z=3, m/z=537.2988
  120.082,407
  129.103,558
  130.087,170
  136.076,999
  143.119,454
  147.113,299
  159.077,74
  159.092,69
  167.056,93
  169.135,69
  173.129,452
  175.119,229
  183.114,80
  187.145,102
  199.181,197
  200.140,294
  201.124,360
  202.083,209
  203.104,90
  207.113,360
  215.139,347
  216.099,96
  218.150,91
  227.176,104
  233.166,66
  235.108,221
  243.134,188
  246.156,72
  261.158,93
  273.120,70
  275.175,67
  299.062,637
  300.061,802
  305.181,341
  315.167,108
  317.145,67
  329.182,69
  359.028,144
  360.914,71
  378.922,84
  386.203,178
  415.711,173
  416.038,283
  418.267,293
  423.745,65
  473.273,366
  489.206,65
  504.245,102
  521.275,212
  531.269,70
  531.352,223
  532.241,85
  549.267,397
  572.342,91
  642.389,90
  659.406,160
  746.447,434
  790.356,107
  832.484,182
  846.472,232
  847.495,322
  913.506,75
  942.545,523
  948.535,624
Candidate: YASNLITTSQLISAK (prob. 99%)
Elemental formula: C71H120N18O24 | Precursor mass error: +1.4 ppm | Intensity explained: 48% | Bonds covered: 11 of 14 | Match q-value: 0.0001 | Source protein: RuvB-like helicase (BJF96_g226, A0A2J8ELZ5) | Protein's organism: Verticillium dahliae
Fragment ions: {"y1": 147.113, "y2": 218.150, "y3": 305.181, "y4": 418.267, "y5": 531.352, "y6": 659.406, "y7": 746.447, "y8": 847.495, "y9": 948.535, "b2": 235.108, "b5": 549.267, "y1-H2O": 129.103, "y1-NH3": 130.087, "y2-H2O": 200.140, "y2-NH3": 201.124, "y6-NH3": 642.389, "b5-NH3": 532.241, "a2": 207.113, "a5": 521.275, "int ASN": 273.120, "int SNL": 315.167, "int TSQ": 317.145, "int SQL": 329.182, "int ASNL": 386.203, "immonium Y": 136.076}

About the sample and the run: Species of origin: Verticillium dahliae JR2. Sample details: strain: JR2; material: mycelium; medium: potato dextrose medium; time: 72 h growth; extract: GFP-Trap affinity pull-down. Proteolysis was carried out with trypsin. Acquisition instrument: Q Exactive HF. These are deconvoluted peaks, so an ion of higher charge, the precursor included, can appear at its 1+ m/z.